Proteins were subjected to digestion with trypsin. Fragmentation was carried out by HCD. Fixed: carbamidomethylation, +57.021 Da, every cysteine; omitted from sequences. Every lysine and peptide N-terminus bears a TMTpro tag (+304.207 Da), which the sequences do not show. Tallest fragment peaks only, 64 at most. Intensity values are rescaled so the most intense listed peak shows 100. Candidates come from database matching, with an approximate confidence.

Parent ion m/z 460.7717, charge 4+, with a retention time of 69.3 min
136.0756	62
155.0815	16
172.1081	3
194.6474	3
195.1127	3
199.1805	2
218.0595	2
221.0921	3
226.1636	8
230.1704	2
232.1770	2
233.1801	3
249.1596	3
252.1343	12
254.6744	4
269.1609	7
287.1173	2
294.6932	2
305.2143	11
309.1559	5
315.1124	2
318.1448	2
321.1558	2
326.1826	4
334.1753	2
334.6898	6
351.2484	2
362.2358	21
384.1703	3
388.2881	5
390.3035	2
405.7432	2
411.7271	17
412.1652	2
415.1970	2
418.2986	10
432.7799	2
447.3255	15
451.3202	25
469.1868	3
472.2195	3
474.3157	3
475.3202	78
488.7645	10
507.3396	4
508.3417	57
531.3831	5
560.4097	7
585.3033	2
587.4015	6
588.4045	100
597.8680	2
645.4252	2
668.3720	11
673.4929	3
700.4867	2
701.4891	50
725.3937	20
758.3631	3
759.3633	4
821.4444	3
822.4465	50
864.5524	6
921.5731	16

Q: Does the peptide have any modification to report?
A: No modifications to list.

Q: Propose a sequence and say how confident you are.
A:
1. GILLYGPPGCGK - 0.99

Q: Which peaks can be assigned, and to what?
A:
588.4045  b3
475.3202  b2
136.0756  immonium Y
508.3417  y2
822.4465  y5
701.4891  b4
451.3202  y1
362.2358  b1
725.3937  y4
411.7271  y5(2+)
921.5731  b6
155.0815  internal-GP
447.3255  a2
252.1343  internal-GPP
668.3720  y3
305.2143  whole tag
488.7645  y7(2+)
226.1636  y1(2+)
560.4097  a3
334.6898  y3(2+)
864.5524  b5
309.1559  internal-GPPG
254.6744  y2(2+)
673.4929  a4
221.0921  internal-YG
195.1127  internal-PP
469.1868  internal-PPGCG
415.1970  internal-YGPP
318.1448  internal-YGP
315.1124  internal-PGC
334.1753  internal-LYG
412.1652  internal-PPGC
218.0595  internal-GC

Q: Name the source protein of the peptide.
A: Vesicle-fusing ATPase (Nsf, P46460), residues 255 to 266.